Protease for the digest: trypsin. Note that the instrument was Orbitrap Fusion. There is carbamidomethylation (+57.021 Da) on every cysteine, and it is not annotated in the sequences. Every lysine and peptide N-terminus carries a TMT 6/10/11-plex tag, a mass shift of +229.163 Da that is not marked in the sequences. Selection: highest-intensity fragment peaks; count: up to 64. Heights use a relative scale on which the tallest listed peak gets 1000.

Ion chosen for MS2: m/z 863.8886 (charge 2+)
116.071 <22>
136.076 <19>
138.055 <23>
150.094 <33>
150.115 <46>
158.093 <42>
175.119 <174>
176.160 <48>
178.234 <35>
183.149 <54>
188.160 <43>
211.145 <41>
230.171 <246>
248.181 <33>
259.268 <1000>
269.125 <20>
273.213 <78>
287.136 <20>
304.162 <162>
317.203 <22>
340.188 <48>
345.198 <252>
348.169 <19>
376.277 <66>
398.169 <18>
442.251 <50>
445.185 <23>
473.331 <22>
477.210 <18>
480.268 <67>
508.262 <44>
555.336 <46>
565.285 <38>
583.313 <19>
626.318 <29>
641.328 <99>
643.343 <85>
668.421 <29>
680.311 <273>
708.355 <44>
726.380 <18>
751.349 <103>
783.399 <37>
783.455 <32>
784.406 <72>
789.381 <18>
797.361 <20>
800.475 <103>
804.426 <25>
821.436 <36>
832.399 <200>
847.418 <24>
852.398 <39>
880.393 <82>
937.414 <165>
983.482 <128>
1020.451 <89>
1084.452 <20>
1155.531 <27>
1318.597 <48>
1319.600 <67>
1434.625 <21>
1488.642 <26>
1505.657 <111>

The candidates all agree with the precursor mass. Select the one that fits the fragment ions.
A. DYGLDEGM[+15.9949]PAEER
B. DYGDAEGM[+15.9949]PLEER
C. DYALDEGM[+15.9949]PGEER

Candidate B, DYGDAEGM[+15.9949]PLEER. Matched fragment ions of the b and y series: 5 for A, 11 for B and 4 for C.

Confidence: very strong
Matched peaks:
mz,ion
136.08,Imm-Y
158.09,y1-NH3
175.12,y1
230.17,whole tag
287.14,y2-NH3
304.16,y2
317.20,a1
340.19,int PLE
345.20,b1
480.27,a2
508.26,b2
565.29,b3
626.32,y5-NH3
643.34,y5
680.31,b4
726.38,y6-CH4SO
751.35,b5
783.40,y7-CH4SO
852.40,a6
880.39,b6
937.41,b7
983.48,y9-CH4SO
1020.45,b8-CH4SO
1084.45,b8
1155.53,y11-CH4SO
1318.60,y12-CH4SO
1319.60,y12-CH4SO 13C